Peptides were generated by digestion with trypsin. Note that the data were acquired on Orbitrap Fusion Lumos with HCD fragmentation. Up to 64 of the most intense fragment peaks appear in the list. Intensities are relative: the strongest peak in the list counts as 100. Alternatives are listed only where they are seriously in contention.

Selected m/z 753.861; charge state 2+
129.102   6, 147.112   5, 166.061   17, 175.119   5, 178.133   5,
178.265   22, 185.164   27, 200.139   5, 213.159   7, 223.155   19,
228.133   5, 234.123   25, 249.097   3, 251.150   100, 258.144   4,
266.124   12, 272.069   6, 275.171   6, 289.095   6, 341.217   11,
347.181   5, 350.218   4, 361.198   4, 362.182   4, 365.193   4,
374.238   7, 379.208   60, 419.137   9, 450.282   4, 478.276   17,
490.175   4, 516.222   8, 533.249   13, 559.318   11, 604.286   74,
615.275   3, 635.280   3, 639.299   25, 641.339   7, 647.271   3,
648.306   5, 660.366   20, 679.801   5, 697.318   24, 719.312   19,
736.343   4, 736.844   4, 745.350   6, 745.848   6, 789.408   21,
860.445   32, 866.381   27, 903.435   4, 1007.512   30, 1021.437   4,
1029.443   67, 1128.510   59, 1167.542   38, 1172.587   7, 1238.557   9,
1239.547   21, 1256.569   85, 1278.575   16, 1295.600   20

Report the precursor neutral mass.
Neutral mass = 2 × (m/z − 1.00728) = 1505.707 Da.

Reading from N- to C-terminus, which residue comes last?
Arginine, symbol R.

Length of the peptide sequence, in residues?
It contains 12 residues.

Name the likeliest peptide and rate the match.
LHQVYFDAPTC(cam)R
ID confidence: 99%

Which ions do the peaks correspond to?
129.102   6 unknown, 147.112   5 unknown, 166.061   17 unknown, 175.119   5 y1, 178.133   5 unknown,
178.265   22 unknown, 185.164   27 unknown, 200.139   5 QV-CO internal, 213.159   7 unknown, 223.155   19 a2,
228.133   5 QV internal, 234.123   25 unknown, 249.097   3 unknown, 251.150   100 b2, 258.144   4 unknown,
266.124   12 HQ internal, 272.069   6 unknown, 275.171   6 unknown, 289.095   6 unknown, 341.217   11 unknown,
347.181   5 unknown, 350.218   4 unknown, 361.198   4 b3-H2O, 362.182   4 b3-NH3, 365.193   4 HQV internal,
374.238   7 unknown, 379.208   60 b3, 419.137   9 unknown, 450.282   4 a4, 478.276   17 b4,
490.175   4 unknown, 516.222   8 y4-NH3, 533.249   13 y4, 559.318   11 unknown, 604.286   74 y5,
615.275   3 unknown, 635.280   3 unknown, 639.299   25 unknown, 641.339   7 b5, 647.271   3 unknown,
648.306   5 unknown, 660.366   20 unknown, 679.801   5 unknown, 697.318   24 y11++, 719.312   19 y6,
736.343   4 unknown, 736.844   4 unknown, 745.350   6 prec-NH3++, 745.848   6 prec-NH3++ 13C, 789.408   21 unknown,
860.445   32 unknown, 866.381   27 y7, 903.435   4 b7, 1007.512   30 unknown, 1021.437   4 unknown,
1029.443   67 y8, 1128.510   59 y9, 1167.542   38 unknown, 1172.587   7 unknown, 1238.557   9 y10-H2O,
1239.547   21 y10-NH3, 1256.569   85 y10, 1278.575   16 unknown, 1295.600   20 unknown

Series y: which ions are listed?
y1, y4, y5, y6, y7, y8, y9, y10 and y11.

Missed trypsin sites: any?
No.

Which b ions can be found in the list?
b2, b3, b4, b5 and b7.

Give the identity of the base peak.
mz=251.150; ion=b2; description=the first 2 residues (LH), charge 1+